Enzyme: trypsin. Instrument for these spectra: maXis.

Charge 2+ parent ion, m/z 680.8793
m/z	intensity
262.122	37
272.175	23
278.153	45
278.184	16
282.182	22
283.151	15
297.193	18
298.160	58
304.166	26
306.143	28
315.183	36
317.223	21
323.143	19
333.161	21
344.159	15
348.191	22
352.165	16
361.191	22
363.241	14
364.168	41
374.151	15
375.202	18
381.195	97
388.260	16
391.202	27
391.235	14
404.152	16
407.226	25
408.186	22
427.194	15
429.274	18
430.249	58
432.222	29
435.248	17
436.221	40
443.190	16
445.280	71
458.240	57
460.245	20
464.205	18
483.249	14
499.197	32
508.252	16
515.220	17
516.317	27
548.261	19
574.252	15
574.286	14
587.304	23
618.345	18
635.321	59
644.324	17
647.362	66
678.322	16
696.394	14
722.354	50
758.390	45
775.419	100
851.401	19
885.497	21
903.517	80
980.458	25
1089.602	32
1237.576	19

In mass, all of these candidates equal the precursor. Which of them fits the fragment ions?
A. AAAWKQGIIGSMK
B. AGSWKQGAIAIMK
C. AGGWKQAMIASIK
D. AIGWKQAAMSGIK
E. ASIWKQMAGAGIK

E = ASIWKQMAGAGIK.

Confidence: 0.99
Peaks accounted for: 317.22 y3 | 388.26 y4 | 430.25 a4 | 445.28 y5 | 458.24 b4 | 516.32 y6 | 574.29 internal WKQM | 647.36 y7 | 696.39 b6-H2O | 758.39 y8-NH3 | 775.42 y8 | 903.52 y9 | 1089.60 y10